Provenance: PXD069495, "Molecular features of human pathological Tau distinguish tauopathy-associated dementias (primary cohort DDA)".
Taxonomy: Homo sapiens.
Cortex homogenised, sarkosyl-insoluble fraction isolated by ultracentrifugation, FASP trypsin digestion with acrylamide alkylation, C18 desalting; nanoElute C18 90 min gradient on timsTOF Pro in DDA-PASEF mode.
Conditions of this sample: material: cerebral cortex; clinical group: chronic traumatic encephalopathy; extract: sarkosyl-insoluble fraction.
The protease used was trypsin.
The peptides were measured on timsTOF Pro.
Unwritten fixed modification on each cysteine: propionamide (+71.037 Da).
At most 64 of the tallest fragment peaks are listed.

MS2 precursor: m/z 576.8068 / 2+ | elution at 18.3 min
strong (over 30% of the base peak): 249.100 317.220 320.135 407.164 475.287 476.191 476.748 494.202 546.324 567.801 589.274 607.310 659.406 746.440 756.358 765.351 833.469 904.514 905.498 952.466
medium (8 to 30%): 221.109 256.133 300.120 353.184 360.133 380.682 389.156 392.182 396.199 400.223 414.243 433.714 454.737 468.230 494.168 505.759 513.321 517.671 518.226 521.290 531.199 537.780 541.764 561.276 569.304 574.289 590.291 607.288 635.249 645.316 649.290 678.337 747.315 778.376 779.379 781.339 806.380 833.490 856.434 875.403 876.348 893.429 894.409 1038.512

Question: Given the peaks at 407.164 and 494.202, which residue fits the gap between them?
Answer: Subtraction gives 87.038, which matches the residue mass of serine (S) (87.032).

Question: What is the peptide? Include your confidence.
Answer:
#1 (-18.01)-EHASSLASAGLK, 90%

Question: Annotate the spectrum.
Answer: {"317.22": "y3", "475.29": "y5", "546.32": "y6", "659.41": "y7", "746.44": "y8", "833.47": "y9", "904.51": "y10", "521.29": "y11^2", "249.10": "b2", "320.14": "b3", "407.16": "b4", "494.20": "b5", "607.29": "b6", "765.35": "b8", "893.43": "b10", "389.16": "b4-18", "476.19": "b5-18", "589.27": "b6-18", "875.40": "b10-18", "567.80": "precursor-18^2"}

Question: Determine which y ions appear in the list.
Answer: y3, y5, y6, y7, y8, y9, y10 and y11.

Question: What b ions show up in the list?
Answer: b2, b3, b4, b5, b6, b8 and b10.

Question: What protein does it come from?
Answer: ERC protein 2 (ERC2, O15083), residues 648 to 659.